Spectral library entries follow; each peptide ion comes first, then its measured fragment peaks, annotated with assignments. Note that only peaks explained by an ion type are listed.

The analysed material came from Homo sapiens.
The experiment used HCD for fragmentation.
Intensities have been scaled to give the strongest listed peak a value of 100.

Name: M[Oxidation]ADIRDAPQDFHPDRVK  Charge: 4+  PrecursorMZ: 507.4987
110.071	39 immonium H;
120.080	13 immonium F;
129.102	7 y1-H2O;
191.084	9 a2;
270.107	7 b3-CH4SO;
285.133	14 FH internal;
307.683	19 y5++;
341.144	5 PQD internal;
376.213	13 y6++;
413.545	10 y10+++;
449.746	27 y7++;
491.498	80 parent-CH4SO++++;
491.748	100 parent-CH4SO++++ isotope;
503.238	5 parent-NH3++++;
503.491	6 parent-NH3++++ isotope;
562.777	7 y9-NH3++;
565.295	38 y14+++;
571.288	9 y9++;
603.637	22 y15+++;
614.359	89 y5;
619.814	18 y10++;
627.316	22 y16+++;
751.416	6 y6;
1065.491	5 b10-CH4SO
How sure: 99%

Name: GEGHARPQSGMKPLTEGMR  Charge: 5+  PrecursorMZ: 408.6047
110.072	8 immonium H;
158.093	10 y1-NH3;
159.077	24 a2;
175.119	39 y1;
183.150	24 PL-CO internal;
187.072	12 b2;
195.088	15 GH internal;
211.145	11 PL internal;
306.160	21 y2;
363.182	100 y3;
402.209	8 y7++;
445.221	15 b13+++;
474.210	33 y4-H2O;
482.915	14 b14+++;
483.248	16 b14+++ isotope;
489.232	18 b10++;
492.224	47 y4;
553.621	10 y15+++;
554.753	18 b11++;
593.272	34 y5;
618.801	12 b12++;
803.409	14 y7;
1108.500	9 b11
How sure: 99%